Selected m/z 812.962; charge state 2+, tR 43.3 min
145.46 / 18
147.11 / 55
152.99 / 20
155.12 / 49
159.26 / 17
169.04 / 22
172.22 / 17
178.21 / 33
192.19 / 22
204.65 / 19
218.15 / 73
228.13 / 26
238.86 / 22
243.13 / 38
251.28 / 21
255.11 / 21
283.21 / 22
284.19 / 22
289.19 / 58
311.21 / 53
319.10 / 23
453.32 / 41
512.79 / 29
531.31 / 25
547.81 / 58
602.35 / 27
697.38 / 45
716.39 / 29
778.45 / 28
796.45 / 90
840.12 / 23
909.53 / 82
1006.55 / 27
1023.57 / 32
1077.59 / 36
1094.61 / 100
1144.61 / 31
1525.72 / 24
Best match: (+26)-KGVGLTDVINAIEAAK
ID confidence: moderate, 80%
Next best: something unlisted (very weak, 20%)
Fragment matches: y1 (147.11), b1 (155.12), y2 (218.15), int. IN (228.13), int. IE (243.13), a3 (283.21), y3 (289.19), b3 (311.21), y5 (531.31), b11^2 (547.81), y6 (602.35), b7 (697.38), y7 (716.39), b8 (796.45), b9 (909.53), b10-NH3 (1006.55), b10 (1023.57), b11-NH3 (1077.59), b11 (1094.61), y11 (1144.61)

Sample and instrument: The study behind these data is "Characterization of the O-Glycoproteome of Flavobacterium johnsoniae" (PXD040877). The origin of the sample is Flavobacterium johnsoniae UW101. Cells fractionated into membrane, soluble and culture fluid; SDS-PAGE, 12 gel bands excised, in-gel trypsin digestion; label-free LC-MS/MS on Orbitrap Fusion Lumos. Sample details: strain: UW101; material: soluble fraction; extract: SDS-PAGE gel bands, trypsin digest. The protease here was trypsin. Mass spectrometer used: Orbitrap Fusion Lumos.